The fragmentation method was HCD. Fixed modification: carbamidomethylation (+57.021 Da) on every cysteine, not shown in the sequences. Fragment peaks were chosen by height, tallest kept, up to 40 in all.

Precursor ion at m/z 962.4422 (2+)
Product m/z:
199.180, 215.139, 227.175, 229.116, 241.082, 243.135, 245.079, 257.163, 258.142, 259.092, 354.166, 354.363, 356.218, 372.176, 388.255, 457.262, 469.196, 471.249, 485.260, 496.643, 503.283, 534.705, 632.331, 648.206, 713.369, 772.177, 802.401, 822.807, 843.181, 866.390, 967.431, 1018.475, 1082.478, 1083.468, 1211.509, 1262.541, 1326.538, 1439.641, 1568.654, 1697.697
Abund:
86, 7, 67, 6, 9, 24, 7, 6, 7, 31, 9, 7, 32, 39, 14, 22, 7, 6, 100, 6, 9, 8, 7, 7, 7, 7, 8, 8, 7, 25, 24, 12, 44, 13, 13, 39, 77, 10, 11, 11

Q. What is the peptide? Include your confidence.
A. IIEEIDEDTSM[+15.9949]EDLQK (confidence 0.99)

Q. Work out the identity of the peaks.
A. y3 = 388.255, y4 = 503.283, y5 = 632.331, y7 = 866.390, y8 = 967.431, y9 = 1082.478, y10 = 1211.509, y11 = 1326.538, y12 = 1439.641, y13 = 1568.654, y14 = 1697.697, b2 = 227.175, b3 = 356.218, b4 = 485.260, b6 = 713.369, y2-H2O = 257.163, y2-NH3 = 258.142, y9-CH4SO = 1018.475, y11-CH4SO = 1262.541, a2 = 199.180, a4 = 457.262, internal IE-CO = 215.139, internal ID = 229.116, internal EE-H2O = 241.082, internal IE = 243.135, internal DE = 245.079, internal EE = 259.092, internal IEE-H2O = 354.166, internal IEE = 372.176

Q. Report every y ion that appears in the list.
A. y3, y4, y5, y7, y8, y9, y10, y11, y12, y13 and y14.

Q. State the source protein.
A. Protein FAM8A1 (FAM8A1, Q9UBU6), residues 288 to 303.